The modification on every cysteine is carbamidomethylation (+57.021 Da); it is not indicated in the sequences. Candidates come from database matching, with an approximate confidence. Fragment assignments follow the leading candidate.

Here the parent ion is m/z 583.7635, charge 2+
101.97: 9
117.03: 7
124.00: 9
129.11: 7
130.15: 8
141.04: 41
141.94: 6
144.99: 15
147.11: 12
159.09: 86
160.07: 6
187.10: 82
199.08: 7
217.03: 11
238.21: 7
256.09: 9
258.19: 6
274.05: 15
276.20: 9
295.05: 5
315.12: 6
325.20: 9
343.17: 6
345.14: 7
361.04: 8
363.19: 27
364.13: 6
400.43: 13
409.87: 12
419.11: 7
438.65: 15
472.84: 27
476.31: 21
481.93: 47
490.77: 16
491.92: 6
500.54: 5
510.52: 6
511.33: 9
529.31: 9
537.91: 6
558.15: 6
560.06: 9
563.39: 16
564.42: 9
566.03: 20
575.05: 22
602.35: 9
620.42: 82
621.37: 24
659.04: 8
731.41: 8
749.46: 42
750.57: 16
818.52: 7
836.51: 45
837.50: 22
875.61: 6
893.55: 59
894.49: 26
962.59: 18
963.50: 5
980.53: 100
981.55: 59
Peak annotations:
147.11: y1+ +K
276.20: y2+ +E
363.19: y3+ +S
476.31: y4+ +L
563.39: y5+ +S
620.42: y6+ +G
749.46: y7+ +E
836.51: y8+ +S
893.55: y9+ +G
980.53: y10+ +S
490.77: y10++
187.10: b2+ +GE
274.05: b3+ +S
129.11: y1-H2O+
130.15: y1-NH3+
258.19: y2-H2O+
602.35: y6-H2O+
731.41: y7-H2O+
818.52: y8-H2O+
875.61: y9-H2O+
481.93: y10-H2O++
256.09: b3-H2O+
529.31: b6-H2O+
159.09: a2+
575.05: precursor-H2O++
364.13: y3+ M+1
621.37: y6+ M+1
750.57: y7+ M+1
837.50: y8+ M+1
894.49: y9+ M+1
981.55: y10+ M+1
Rank 1: GESGSEGSLSEK
Chance of being right: 0.99
Not ruled out: -
Modified residues: none
Elemental formula: C45H75N13O23
Calculated monoisotopic mass: 1165.5099 Da
Error: +2.2 ppm
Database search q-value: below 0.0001
Measured neutral mass: 1165.512 Da

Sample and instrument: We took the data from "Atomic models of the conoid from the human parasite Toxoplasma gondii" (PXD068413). Sample organism: Toxoplasma gondii. Digested with trypsin. Acquisition was done on Orbitrap Eclipse. Expect fragment mass errors of up to 0.5 m/z.